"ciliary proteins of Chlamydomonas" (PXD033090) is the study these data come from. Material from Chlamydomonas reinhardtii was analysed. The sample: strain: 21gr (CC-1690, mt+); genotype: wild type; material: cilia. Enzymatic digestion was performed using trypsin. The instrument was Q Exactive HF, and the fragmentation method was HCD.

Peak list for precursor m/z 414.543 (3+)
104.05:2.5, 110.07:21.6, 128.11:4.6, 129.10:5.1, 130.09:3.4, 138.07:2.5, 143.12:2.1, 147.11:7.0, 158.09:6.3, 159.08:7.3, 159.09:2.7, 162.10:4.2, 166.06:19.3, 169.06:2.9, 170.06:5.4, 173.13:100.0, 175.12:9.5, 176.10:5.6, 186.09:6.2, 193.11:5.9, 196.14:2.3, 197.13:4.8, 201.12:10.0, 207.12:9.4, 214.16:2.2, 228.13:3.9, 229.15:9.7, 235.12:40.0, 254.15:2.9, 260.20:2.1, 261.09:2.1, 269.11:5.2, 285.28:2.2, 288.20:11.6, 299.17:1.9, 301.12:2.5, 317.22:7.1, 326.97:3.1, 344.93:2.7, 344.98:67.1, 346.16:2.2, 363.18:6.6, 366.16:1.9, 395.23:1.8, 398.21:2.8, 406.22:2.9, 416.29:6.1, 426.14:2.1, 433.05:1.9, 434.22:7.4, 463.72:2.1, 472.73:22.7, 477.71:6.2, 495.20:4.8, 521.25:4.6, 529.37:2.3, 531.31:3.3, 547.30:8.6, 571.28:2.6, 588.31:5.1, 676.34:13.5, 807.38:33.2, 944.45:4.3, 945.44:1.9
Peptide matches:
1) SLPHMELAGMR	99%
Modifications: none | Organism: Chlamydomonas reinhardtii
Marked peaks: y1 175.12 | y3 363.18 | y4 434.22 | y5 547.30 | y6 676.34 | y7 807.38 | y8 944.45 | y8 2+ 472.73 | y9 2+ 521.25 | b2 201.12 | y1-NH3 158.09 | y3-NH3 346.16 | y8-H2O 2+ 463.72 | a2 173.13 | int PH-CO 207.12 | int PH 235.12 | int ME 261.09 | int HM 269.11 | int PHM 366.16 | int PHME 495.20 | M immonium 104.05 | H immonium 110.07